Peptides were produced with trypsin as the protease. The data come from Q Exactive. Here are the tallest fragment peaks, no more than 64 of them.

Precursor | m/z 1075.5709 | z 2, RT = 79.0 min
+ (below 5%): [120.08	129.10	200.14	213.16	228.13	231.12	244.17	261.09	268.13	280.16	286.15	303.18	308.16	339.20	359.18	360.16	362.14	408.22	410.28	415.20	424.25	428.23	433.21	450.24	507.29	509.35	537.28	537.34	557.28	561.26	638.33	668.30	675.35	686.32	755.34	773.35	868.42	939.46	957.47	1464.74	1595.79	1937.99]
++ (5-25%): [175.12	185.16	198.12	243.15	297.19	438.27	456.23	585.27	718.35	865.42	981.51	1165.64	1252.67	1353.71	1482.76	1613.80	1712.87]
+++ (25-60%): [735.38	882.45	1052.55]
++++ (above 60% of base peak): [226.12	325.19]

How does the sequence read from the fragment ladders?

For precursor m/z 1075.5709 and charge 2+: neutral mass 2149.127 Da.

Stepping through the y ions from the C-terminus, beginning from water plus a proton (19.018):
y1 175.12: +156.10 = R
y2 303.18: +128.06 = Q
y3 450.24: +147.06 = F
y4 537.28: +87.04 = S
y5 638.33: +101.05 = T
y6 735.38: +97.05 = P
y7 882.45: +147.07 = F
y8 981.51: +99.06 = V
y9 1052.55: +71.04 = A
y10 1165.64: +113.09 = L/I
y11 1252.67: +87.03 = S
y12 1353.71: +101.04 = T
y13 1482.76: +129.05 = E
y14 1613.80: +131.04 = M
y15 1712.87: +99.07 = V
y17 1937.99: +225.12 = possibly P + Q (order not shown)
MH+ minus the last y ion: 212.14 = possibly L/I + V (order not shown)

b ladder, read from the N-terminal end, beginning with a proton (1.007):
b2 213.16: +212.15 = possibly L/I + V (order not shown)
b4 438.27: +225.11 = possibly P + Q (order not shown)
b5 537.34: +99.07 = V

Result: <gap 212.15><gap 225.11>VMETSLAVFPTSFQR, incomplete where a mass is shown. L = Leu or Ile.

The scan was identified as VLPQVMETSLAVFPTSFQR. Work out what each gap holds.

VL weighs 212.152, for the gap of 212.15.
PQ weighs 225.111, for the gap of 225.11.
The peptide's calculated mass is 2149.124 Da.

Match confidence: 99%
Identified fragments:
imm F: 120.08
y1: 175.12
a2: 185.16
internal-PQ-CO: 198.12
internal-QV-CO: 200.14
b2: 213.16
internal-PQ: 226.12
internal-QV: 228.13
internal-VM: 231.12
internal-ME: 261.09
y2-NH3: 286.15
y2: 303.18
internal-PQV: 325.19
internal-LPQ: 339.20
internal-VME: 360.16
internal-MET: 362.14
a4: 410.28
y3-NH3: 433.21
b4: 438.27
y3: 450.24
internal-PQVM: 456.23
a5: 509.35
y4: 537.28
b5: 537.34
internal-PTSFQ: 561.26
internal-PQVME: 585.27
y5: 638.33
internal-PQVMET: 686.32
y6-NH3: 718.35
y6: 735.38
y7-NH3: 865.42
y7: 882.45
y8: 981.51
y9: 1052.55
y10: 1165.64
y11: 1252.67
y12: 1353.71
y13-H2O: 1464.74
y13: 1482.76
y14-H2O: 1595.79
y14: 1613.80
y15: 1712.87
y17: 1937.99